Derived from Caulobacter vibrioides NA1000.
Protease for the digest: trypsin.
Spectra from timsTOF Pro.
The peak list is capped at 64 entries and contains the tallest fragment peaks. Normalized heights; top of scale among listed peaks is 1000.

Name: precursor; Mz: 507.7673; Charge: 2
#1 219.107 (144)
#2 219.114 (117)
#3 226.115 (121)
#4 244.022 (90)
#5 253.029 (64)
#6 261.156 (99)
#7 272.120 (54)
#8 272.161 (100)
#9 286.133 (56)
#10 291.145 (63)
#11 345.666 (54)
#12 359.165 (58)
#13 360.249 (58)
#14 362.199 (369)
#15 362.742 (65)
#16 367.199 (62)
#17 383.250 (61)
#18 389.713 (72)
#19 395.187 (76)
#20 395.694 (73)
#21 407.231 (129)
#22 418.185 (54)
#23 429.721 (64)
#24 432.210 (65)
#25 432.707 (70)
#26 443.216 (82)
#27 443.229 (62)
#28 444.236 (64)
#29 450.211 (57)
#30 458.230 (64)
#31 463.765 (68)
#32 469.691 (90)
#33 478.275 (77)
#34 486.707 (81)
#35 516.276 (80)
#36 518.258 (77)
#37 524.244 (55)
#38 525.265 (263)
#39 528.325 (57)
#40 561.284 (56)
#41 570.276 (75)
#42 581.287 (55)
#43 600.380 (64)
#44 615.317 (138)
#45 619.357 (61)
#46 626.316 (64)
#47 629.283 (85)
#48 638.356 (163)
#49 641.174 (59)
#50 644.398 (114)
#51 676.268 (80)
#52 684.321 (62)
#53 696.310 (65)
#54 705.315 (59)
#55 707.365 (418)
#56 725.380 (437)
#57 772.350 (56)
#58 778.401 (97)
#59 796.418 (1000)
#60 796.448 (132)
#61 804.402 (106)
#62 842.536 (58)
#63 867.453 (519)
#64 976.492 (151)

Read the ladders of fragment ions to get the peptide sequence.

The precursor at m/z 507.7673, charge 2+, has a neutral mass of 1013.520 Da.

y series, read from the C-terminus, beginning at water plus a proton (19.018):
y2 261.156: +242.138 = a gap that could be E + L/I, or K + N
y3 362.199: +101.043 = T
y4 525.265: +163.066 = Y
y5 638.356: +113.091 = L/I
y6 725.380: +87.024 = S
y7 796.418: +71.038 = A
y8 867.453: +71.035 = A
Final y -> MH+: 147.07 = F

Sequence with mass gaps: FAASLYT[gap 242.138]. L = Leu or Ile.

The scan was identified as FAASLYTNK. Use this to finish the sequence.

- NK: calculated 242.138, observed 242.138
Its calculated mass is 1013.518 Da, and the precursor gives 1013.520.

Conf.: confident, 99%
Fragment ions:
261.156: y2
362.199: y3
525.265: y4
638.356: y5
725.380: y6
796.418: y7
867.453: y8
219.114: b2
707.365: y6-H2O
778.401: y7-H2O
389.713: y7-H2O^2
359.165: b4-H2O
272.161: ASL internal